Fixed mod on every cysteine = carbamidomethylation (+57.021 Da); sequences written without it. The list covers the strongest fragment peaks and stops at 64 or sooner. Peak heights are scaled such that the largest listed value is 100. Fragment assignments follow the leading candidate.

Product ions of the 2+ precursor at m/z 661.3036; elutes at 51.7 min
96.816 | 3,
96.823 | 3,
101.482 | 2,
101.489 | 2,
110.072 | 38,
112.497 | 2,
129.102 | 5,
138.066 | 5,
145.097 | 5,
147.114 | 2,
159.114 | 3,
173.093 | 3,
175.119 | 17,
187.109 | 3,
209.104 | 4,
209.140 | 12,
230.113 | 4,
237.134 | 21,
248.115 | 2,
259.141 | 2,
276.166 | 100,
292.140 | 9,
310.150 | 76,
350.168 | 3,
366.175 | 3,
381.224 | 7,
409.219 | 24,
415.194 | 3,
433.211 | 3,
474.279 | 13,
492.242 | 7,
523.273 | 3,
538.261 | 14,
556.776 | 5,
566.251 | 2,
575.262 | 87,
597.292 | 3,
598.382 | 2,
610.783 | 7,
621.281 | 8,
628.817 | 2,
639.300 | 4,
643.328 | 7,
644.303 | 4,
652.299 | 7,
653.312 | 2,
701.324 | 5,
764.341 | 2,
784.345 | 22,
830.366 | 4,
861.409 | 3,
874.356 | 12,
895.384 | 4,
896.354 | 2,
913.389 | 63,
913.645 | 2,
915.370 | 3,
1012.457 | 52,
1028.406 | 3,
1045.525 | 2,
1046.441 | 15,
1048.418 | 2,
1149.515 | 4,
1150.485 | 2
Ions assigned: 175.119 (y1), 276.166 (y2), 492.242 (y4), 621.281 (y5), 784.345 (y6), 913.389 (y7), 1012.457 (y8), 1149.515 (y9), 575.262 (y9^2+), 610.783 (y10^2+), 173.093 (b2), 310.150 (b3), 409.219 (b4), 538.261 (b5), 701.324 (b6), 830.366 (b7), 1046.441 (b9), 259.141 (y2-NH3), 895.384 (y7-H2O), 896.354 (y7-NH3), 566.251 (y9-H2O^2+), 292.140 (b3-H2O), 145.097 (a2), 381.224 (a4), 652.299 (precursor-H2O^2+), 209.104 (internal-AH), 209.140 (internal-HV-CO), 237.134 (internal-HV), 366.175 (internal-HVE), 110.072 (imm(H))
Putative peptide: TAHVEYETDTR
How sure: 99%
Modified residues: none
Molecular formula: C55H84N16O22
Calculated mass: 1320.5946 Da
Precursor error: -1.5 ppm
Explained intensity: 84%
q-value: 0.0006
Peptide ends: one end was not made by the enzyme
Order taken from the database: T8-D9

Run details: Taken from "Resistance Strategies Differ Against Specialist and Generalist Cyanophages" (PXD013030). The sample: organism: Synechococcus; treatment: uninfected. Proteolytic enzyme: trypsin. Fragmentation was carried out by HCD, with Q Exactive as the instrument.